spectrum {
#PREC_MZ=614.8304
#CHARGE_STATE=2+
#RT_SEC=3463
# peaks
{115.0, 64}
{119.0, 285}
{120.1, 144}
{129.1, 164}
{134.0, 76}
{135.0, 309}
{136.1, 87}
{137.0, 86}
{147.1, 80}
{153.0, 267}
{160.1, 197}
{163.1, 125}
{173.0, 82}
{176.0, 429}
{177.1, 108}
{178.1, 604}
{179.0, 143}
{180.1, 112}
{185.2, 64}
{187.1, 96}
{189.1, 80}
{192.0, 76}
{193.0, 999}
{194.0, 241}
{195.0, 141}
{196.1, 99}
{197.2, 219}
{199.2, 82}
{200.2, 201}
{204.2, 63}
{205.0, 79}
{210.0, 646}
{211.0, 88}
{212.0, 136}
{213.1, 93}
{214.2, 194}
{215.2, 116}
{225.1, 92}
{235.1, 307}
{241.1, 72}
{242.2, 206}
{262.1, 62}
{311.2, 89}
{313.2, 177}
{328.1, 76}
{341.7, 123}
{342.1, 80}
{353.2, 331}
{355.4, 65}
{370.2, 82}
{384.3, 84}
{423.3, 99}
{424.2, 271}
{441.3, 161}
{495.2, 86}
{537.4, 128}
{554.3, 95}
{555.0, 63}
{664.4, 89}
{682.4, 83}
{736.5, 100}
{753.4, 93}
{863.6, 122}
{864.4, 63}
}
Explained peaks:
134.0 y1
214.2 a2
225.1 b2-NH3
235.1 y2
242.2 b2
342.1 a3
353.2 b3-NH3
370.2 b3
423.3 b4-H2O
424.2 b4-NH3
441.3 b4
537.4 b5-NH3
554.3 b5
664.4 b6-H2O
682.4 b6
736.5 b7-NH3
753.4 b7
863.6 b8-H2O
Candidate: QLQALQAQLTD (confidence 99%)
Formula: C52H89N15O19
Calculated mass: 1227.6459 Da
Observed mass: 1227.646 Da

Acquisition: Digested with trypsin. The fragmentation method was HCD. Low-resolution MS/MS; allow 0.5 m/z on fragment masses.